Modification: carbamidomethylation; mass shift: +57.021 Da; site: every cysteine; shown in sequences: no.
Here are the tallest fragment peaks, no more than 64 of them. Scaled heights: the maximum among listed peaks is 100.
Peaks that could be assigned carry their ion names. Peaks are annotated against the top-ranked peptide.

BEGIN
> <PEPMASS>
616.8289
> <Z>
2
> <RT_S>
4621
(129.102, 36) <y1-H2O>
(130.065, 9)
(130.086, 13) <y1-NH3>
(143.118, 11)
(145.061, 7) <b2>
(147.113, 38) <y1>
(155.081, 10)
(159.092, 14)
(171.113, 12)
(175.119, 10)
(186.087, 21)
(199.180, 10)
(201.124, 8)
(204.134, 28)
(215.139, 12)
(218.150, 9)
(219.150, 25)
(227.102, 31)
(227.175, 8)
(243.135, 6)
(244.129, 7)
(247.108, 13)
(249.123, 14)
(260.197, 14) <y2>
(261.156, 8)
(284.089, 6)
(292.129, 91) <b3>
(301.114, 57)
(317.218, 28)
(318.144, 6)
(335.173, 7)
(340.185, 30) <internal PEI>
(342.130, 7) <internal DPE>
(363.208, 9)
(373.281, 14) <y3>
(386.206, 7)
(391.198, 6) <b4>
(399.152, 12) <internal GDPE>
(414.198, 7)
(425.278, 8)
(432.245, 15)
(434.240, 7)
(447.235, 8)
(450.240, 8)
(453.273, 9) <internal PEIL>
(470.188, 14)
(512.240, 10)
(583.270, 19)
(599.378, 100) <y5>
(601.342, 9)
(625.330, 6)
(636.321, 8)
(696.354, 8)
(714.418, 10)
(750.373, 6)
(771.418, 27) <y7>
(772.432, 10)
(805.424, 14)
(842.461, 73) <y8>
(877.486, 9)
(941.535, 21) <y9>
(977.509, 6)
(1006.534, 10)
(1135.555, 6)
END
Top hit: SGFVAGDPEILK
Certainty: firm
PTMs: none | Chemical formula: C56H89N13O18 | Theoretical neutral mass: 1231.6449 Da | Share of listed intensity explained: 46% | Bond coverage: 8 of 11 | Source protein: Probable succinyldiaminopimelate aminotransferase protein (dapC, Q1LNG9) | Location: 263-274 | Residues whose order the peaks leave open: S1-G2, G6-D7, P8-E9

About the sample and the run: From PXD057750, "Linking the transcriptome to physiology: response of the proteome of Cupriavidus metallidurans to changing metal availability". Origin (species): Cupriavidus metallidurans CH34. The sample: medium: Tris-buffered mineral salt medium with sodium gluconate. The protease used was trypsin. Instrument = Orbitrap Exploris 480; fragmentation = HCD.